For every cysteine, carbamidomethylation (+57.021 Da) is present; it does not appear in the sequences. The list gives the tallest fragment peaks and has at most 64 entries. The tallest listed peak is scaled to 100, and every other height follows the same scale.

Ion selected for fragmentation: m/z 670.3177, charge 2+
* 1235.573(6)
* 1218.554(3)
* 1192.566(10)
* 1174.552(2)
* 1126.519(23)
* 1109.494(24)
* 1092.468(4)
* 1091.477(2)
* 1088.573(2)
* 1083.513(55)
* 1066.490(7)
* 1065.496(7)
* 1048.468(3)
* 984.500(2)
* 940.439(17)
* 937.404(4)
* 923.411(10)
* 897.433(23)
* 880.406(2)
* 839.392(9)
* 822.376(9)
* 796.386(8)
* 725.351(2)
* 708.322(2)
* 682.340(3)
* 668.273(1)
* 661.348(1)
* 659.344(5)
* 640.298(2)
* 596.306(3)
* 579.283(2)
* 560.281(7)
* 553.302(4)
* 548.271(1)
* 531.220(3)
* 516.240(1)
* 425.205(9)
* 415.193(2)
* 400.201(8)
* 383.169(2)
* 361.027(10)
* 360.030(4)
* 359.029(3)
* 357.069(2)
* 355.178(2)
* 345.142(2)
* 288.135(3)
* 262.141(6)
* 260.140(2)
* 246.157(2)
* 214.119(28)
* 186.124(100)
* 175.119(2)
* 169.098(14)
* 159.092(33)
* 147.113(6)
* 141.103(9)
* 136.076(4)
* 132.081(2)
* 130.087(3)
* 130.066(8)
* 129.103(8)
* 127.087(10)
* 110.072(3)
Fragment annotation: 129.103 is y1-H2O, 130.087 is y1-NH3, 136.076 is Y immonium, 147.113 is y1, 159.092 is W immonium, 186.124 is a2, 214.119 is b2, 260.140 is internal WT-CO, 262.141 is y2, 288.135 is internal WT, 345.142 is internal TNE, 383.169 is b3-NH3, 400.201 is b3, 415.193 is internal NEK[+43.0058], 425.205 is y3, 516.240 is internal TNEK[+43.0058], 531.220 is internal WTNE, 579.283 is y4-NH3, 596.306 is y4, 708.322 is y5-NH3, 725.351 is y5, 839.392 is y6, 897.433 is b7-H2O, 923.411 is y7-NH3, 940.439 is y7, 1109.494 is y8-NH3, 1126.519 is y8
Suggested sequence: NVWTNEK[+43.0058]YDK [fairly high, 90%]
Mods: carbamylation on K7; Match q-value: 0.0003

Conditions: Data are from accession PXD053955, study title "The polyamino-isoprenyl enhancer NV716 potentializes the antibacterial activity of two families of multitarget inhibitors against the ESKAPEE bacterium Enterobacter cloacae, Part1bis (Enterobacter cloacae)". Sample species: Enterobacter cloacae. Sample details: strain: ATCC 23355; material: cell lysate; extract: streptavidin enrichment of click-labelled proteins. The protein sample was treated with trypsin for digestion. The data come from Q Exactive Plus. Multiply charged fragments may be listed at their singly charged m/z, since the data were charge-deconvoluted.